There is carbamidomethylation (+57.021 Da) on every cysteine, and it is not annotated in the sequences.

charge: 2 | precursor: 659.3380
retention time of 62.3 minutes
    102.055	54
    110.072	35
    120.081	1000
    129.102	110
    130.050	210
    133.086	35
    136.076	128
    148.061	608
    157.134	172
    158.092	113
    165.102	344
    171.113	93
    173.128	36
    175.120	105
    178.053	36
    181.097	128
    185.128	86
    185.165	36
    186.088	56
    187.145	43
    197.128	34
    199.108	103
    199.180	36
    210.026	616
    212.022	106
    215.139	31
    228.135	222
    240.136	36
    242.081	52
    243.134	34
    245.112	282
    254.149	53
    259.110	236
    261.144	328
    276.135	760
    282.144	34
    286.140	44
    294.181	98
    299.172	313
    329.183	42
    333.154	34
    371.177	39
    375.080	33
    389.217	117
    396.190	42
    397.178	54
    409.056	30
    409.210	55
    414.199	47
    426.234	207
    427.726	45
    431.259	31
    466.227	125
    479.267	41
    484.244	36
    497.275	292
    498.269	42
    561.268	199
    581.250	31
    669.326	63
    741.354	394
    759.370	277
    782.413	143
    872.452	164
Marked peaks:
120.081	F immonium
276.135	b2
148.061	y1
741.354	b7-H2O
261.144	y2
299.172	internal-QLG
497.275	internal-PTLNA
759.370	b7
259.110	b2-NH3
228.135	internal-LN
130.050	y1-H2O
426.234	internal-PTLN
561.268	b5
157.134	internal-AL-CO
872.452	b8
181.097	internal-PT-H2O
389.217	b3
158.092	internal-NA-CO
199.108	internal-PT
171.113	internal-LG
185.128	internal-AL
186.088	internal-NA
102.055	E immonium
414.199	internal-QLGD
286.140	internal-LGD
187.145	internal-TL-CO
329.183	internal-TLN
197.128	internal-TL-H2O
243.134	y2-H2O
215.139	internal-TL
Leading candidate: FQLGDPTLNALE 0.99
Modifications: none
Mass error: +0.2 ppm
Explained intensity: 68%
Bonds covered: 7 of 11
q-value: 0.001
Source protein: Phosphoribosylformylglycinamidine synthase (Pfas, Q5SUR0)
Cleavage: one end was not made by the enzyme
Residues whose order the peaks leave open: F1-Q2, G4-D5, P6-T7, N9-A10

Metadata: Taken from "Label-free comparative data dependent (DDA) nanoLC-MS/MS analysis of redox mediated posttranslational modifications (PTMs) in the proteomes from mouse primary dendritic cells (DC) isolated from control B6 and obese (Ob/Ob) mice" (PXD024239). Organism(s): Mus musculus. The peptides come from proteins digested with trypsin. Note that the instrument was Q Exactive HF.